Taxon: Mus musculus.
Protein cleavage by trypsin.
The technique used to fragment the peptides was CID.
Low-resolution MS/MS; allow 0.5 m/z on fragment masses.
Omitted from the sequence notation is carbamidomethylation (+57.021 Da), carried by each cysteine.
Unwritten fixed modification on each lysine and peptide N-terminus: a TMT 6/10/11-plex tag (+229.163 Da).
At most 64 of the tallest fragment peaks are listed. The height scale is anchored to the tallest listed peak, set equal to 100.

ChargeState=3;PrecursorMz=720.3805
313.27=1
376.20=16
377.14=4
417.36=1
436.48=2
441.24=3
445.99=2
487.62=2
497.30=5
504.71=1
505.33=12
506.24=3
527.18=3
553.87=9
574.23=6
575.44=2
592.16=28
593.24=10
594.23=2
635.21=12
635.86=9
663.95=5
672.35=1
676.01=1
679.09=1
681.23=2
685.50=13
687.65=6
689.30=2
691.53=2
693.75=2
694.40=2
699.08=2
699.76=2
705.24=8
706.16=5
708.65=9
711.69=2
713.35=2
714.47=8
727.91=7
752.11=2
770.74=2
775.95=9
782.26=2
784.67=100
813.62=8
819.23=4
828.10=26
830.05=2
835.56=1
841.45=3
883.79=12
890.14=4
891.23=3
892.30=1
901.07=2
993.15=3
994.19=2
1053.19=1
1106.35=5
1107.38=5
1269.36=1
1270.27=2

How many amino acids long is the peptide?
14 amino acid residues.

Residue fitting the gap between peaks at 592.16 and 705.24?
The interval measures 113.08 and matches leucine or isoleucine (L/I), residue mass 113.08.

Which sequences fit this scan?
- EEEVNYLYGQLSEK (99%)

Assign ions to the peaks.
{"y1 +K": 376.20, "y2 +E": 505.33, "y3 +S": 592.16, "y4 +L": 705.24, "y7(2+) +YGQ": 527.18, "b7": 1106.35, "b7(2+)": 553.87, "b8(2+) +Y": 635.21, "b10(2+) +GQ": 727.91, "b11(2+) +L": 784.67, "b12(2+) +S": 828.10, "y3-18": 574.23, "b13-18(2+) or b13-17(2+)": 883.79, "y1+i": 377.14, "y2+i": 506.24, "y3+i": 593.24}

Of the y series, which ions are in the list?
y1, y2, y3, y4 and y7.

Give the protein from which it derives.
Golgb1 protein (Golgb1, B2RWW2), residues 1394 to 1407.

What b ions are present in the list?
b7, b8, b10, b11 and b12.

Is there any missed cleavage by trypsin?
None.